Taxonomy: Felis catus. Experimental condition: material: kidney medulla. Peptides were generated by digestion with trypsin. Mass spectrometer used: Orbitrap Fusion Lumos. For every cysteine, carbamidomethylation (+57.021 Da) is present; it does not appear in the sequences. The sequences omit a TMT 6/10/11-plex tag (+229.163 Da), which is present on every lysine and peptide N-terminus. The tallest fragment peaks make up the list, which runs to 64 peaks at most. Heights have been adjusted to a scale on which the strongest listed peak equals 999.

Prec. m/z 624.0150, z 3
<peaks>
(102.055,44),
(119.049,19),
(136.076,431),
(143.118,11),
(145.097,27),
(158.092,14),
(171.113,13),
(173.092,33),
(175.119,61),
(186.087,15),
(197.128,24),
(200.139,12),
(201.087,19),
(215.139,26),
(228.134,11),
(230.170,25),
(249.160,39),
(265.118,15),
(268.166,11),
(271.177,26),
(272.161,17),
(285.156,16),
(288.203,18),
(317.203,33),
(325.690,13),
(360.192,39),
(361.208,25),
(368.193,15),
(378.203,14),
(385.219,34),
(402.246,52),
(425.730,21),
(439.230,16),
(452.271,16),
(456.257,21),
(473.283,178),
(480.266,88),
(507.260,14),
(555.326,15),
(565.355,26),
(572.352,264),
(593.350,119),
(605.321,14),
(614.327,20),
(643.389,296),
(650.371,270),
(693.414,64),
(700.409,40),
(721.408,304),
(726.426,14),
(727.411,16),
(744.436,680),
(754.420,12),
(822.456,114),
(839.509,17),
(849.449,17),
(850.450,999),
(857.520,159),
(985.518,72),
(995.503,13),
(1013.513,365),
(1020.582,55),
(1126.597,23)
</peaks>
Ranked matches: {"SYLGAEYITAVANLR": "high"}
Mods: only the fixed ones
Chemical formula: C82[13C]4H137N20[15N]O25
Calculated mass: 1869.0199 Da
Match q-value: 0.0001
Protein match: Serotransferrin (TF, A0ABI7XZV6)
Residues: 678-692
Observed mass: 1869.023 Da
Residues whose order the peaks leave open: none
Annotation:
<peaks>
(102.055,44) Imm-E,
(119.049,19) ?,
(136.076,431) Imm-Y,
(143.118,11) internal LG-CO,
(145.097,27) internal TA-CO,
(158.092,14) y1-NH3,
(171.113,13) internal LG,
(173.092,33) internal TA,
(175.119,61) y1,
(186.087,15) internal AN,
(197.128,24) internal IT-H2O,
(200.139,12) internal NL-CO,
(201.087,19) internal AE,
(215.139,26) internal IT,
(228.134,11) internal NL,
(230.170,25) tag ion,
(249.160,39) ?,
(265.118,15) ?,
(268.166,11) ?,
(271.177,26) y2-NH3,
(272.161,17) internal TAV,
(285.156,16) internal VAN,
(288.203,18) y2,
(317.203,33) b1,
(325.690,13) ?,
(360.192,39) internal YIT-H2O,
(361.208,25) ?,
(368.193,15) ?,
(378.203,14) internal YIT,
(385.219,34) y3-NH3,
(402.246,52) y3,
(425.730,21) ?,
(439.230,16) ?,
(452.271,16) a2,
(456.257,21) y4-NH3,
(473.283,178) y4,
(480.266,88) b2,
(507.260,14) ?,
(555.326,15) y5-NH3,
(565.355,26) a3,
(572.352,264) y5,
(593.350,119) b3,
(605.321,14) ?,
(614.327,20) ?,
(643.389,296) y6,
(650.371,270) b4,
(693.414,64) a5,
(700.409,40) ?,
(721.408,304) b5,
(726.426,14) y7-H2O,
(727.411,16) y7-NH3,
(744.436,680) y7,
(754.420,12) ?,
(822.456,114) a6,
(839.509,17) y8-H2O,
(849.449,17) ?,
(850.450,999) b6,
(857.520,159) y8,
(985.518,72) a7,
(995.503,13) b7-H2O,
(1013.513,365) b7,
(1020.582,55) y9,
(1126.597,23) b8
</peaks>